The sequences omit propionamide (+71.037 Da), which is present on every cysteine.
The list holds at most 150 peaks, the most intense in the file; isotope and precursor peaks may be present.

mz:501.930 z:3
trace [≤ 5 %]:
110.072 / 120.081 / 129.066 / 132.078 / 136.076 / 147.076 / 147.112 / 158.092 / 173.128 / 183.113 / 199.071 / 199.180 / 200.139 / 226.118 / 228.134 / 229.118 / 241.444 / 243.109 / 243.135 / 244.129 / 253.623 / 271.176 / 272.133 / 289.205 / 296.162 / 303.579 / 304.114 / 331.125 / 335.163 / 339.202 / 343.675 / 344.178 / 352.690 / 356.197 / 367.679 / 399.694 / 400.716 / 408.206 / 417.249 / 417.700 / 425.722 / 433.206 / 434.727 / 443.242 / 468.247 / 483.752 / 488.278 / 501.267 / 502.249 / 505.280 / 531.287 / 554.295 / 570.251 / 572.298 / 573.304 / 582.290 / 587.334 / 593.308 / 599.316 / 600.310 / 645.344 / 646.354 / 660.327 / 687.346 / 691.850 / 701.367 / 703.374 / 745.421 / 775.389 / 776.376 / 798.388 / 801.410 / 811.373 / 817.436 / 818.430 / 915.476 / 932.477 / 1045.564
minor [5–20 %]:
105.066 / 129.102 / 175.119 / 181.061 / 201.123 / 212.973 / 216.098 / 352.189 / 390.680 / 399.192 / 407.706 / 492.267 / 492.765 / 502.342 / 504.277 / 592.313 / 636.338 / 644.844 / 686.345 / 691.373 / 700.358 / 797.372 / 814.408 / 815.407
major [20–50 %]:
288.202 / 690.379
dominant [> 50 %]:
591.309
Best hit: SQDKLNQVSSEIR
Conf.: secure, 99%
Runners-up: none found
Chemical formula: C61H106N20O24
Theoretical neutral mass: 1502.7689 Da
Bond coverage: 11 of 12
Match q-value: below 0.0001
Protein: Very-long-chain 3-oxoacyl-CoA reductase (HSD17B12, F6RBM0)
Organism: Bos taurus
What each peak is: y1-NH3 at 158.092, y1 at 175.119, b2-NH3 at 199.071, int. LN-CO at 200.139, b2 at 216.098, int. LN at 228.134, int. NQ at 243.109, int. EI at 243.135, y4-NH3 2+ at 244.129, y2-NH3 at 271.176, y2 at 288.202, y2 M+1 at 289.205, y5 2+ at 296.162, int. SSE at 304.114, b3 at 331.125, b6-NH3 2+ at 335.163, b6 2+ at 343.675, b6 2+ M+1 at 344.178, b7-NH3 2+ at 399.192, b7-NH3 2+ M+1 at 399.694, y7-H2O 2+ at 400.716, b7 2+ at 407.706, b7 2+ M+1 at 408.206, y3 at 417.249, y4 at 504.277, y4 M+1 at 505.280, b5-H2O at 554.295, b5 at 572.298, y10 2+ at 587.334, y5 at 591.309, y5 M+1 at 592.313, y11-NH3 2+ at 636.338, y11 2+ at 644.844, y11 2+ M+1 at 645.344, b6 at 686.345, b6 M+1 at 687.346, y6 at 690.379, y12-NH3 2+ at 700.358, b7-NH3 at 797.372, y7-NH3 at 801.410, b7 at 814.408, b7 M+1 at 815.407, y7 at 818.430, y8 at 932.477, y9 at 1045.564

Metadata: The origin of the sample is Bos taurus. Sample conditions: strain: German Holstein; material: kidney cortex and medulla; medium: total mixed ration, 15% crude protein. Digestion enzyme: trypsin. The instrument was Q Exactive HF.